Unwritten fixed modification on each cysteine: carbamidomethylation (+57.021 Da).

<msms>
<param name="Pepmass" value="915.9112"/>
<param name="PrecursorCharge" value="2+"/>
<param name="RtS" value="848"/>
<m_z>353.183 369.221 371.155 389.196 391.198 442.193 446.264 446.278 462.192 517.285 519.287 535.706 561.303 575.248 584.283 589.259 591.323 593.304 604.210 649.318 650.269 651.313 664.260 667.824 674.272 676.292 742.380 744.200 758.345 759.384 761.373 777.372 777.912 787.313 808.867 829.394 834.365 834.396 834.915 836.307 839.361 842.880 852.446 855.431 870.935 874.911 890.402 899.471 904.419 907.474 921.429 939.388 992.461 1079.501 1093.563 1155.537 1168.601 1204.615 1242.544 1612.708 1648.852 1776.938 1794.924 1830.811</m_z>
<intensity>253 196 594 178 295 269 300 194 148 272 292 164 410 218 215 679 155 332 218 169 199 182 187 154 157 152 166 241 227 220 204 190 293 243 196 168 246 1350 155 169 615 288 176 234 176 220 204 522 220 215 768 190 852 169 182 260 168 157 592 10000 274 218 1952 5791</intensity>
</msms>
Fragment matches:
446.28	y4
561.30	y5 +D
777.37	y7 +SE
834.40	y8 +G
921.43	y9 +S
992.46	y10 +A
1155.54	y11 +Y
1242.54	y12 +S
758.35	y15++ +SGE
1612.71	y16 +P
589.26	b6
676.29	b7 +S
839.36	b8 +Y
1830.81	parent
371.16	int. PSGE
Shortlist: {"FAPSGESYASGSEDGTIR": 0.99}
Monoisotopic mass: 1829.8068 Da | Precursor error: +0.6 ppm | Intensity explained: 65% | Backbone bonds with an ion: 10 of 17 | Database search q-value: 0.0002

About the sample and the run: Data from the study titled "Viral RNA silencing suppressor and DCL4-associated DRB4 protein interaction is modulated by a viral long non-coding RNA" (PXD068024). The sample comes from Nicotiana benthamiana. Recorded for this sample: material: leaf; treatment: TurboID-EYFP-p14 (bait); extract: streptavidin enrichment of biotinylated proteins; dose: 200 µM biotin; time: 40 h post-infiltration plus 6 h biotin; method: timsTOF Pro 2, DDA. Proteins were subjected to digestion with trypsin.